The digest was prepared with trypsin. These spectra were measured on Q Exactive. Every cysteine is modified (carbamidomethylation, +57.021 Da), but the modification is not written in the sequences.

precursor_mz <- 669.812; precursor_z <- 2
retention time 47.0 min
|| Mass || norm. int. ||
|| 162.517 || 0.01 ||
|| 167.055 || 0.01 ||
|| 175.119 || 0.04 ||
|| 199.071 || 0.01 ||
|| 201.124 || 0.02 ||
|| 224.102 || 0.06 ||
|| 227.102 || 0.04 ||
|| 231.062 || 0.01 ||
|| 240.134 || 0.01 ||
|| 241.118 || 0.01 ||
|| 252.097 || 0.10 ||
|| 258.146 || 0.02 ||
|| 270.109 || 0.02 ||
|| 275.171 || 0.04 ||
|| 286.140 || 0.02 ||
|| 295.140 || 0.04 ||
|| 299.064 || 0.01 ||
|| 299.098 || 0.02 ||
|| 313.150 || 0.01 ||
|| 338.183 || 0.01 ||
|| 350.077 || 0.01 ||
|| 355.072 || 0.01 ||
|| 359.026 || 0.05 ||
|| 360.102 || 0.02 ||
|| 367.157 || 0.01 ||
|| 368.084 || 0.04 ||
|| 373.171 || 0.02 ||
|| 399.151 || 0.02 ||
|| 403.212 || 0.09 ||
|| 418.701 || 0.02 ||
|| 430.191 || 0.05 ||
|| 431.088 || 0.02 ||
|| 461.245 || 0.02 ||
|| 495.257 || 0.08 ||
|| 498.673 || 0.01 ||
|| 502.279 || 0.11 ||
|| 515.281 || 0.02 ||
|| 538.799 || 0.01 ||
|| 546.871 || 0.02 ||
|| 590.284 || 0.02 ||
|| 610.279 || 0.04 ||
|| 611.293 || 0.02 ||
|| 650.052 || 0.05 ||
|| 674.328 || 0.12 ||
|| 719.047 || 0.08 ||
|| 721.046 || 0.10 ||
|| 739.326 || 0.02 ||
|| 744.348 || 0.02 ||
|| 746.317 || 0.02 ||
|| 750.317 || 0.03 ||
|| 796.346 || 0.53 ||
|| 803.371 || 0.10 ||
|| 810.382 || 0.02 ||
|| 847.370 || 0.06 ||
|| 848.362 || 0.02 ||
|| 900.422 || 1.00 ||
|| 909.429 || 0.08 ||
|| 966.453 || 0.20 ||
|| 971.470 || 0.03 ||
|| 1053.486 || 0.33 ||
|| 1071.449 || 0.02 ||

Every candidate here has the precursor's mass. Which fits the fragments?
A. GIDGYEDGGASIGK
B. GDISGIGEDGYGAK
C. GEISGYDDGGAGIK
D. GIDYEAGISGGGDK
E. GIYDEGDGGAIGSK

(B)
The matched b and y ions number 2 for A, 11 for B, 0 for C, 2 for D and 0 for E.

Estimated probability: 99%
Peak identities: y2-17 201.12 | a3 258.15 | y3 275.17 | b3 286.14 | b4 373.17 | b5 430.19 | y5 495.26 | y6 610.28 | y7 739.33 | y8 796.35 | y9 909.43 | y10 966.45 | y11 1053.49